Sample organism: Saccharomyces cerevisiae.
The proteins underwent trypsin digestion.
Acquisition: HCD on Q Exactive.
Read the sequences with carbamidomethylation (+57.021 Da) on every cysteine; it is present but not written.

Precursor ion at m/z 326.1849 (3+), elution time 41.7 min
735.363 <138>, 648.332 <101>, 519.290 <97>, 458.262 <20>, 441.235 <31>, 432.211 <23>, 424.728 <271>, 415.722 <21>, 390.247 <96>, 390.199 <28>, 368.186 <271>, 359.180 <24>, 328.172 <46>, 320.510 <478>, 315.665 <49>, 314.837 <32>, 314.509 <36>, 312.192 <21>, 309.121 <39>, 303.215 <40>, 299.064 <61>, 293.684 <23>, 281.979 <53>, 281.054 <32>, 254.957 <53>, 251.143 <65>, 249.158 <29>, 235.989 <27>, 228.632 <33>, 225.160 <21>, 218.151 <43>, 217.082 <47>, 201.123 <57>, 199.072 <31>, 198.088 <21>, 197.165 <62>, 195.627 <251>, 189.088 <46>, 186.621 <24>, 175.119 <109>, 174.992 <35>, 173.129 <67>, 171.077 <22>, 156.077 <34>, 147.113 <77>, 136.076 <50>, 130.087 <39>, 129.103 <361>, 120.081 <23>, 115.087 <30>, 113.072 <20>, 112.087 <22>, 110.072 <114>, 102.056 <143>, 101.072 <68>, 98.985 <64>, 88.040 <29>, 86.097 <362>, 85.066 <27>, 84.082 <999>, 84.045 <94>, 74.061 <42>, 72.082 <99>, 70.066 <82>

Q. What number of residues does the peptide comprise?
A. Residues: 8.

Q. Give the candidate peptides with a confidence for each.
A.
- KLSEESKR [0.99]

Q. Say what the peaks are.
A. 84.05: Imm-E-18, 84.08: Imm-K-17, 86.10: Imm-L/I, 102.06: Imm-E, 112.09: Imm-R-17, 173.13: internal LS-28, 175.12: y1, 186.62: y3-18^2, 189.09: internal SE-28, 195.63: y3^2, 199.07: internal SE-18, 201.12: internal LS, 217.08: internal SE, 225.16: b2-17, 251.14: y4-18^2, 303.22: y2, 312.19: b3-17, 315.67: y5-18^2, 320.51: precursor-17^3, 359.18: y6-18^2, 368.19: y6^2, 390.25: y3, 415.72: y7-18^2, 424.73: y7^2, 441.24: b4-17, 458.26: b4, 519.29: y4, 648.33: y5, 735.36: y6

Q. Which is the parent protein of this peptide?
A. Reduced viability upon starvation protein 167 (RVS167, P39743), residues 48 to 55.

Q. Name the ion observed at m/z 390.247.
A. m/z 390.247 is assigned as y3, that is, the last 3 residues (SKR), charge 1+.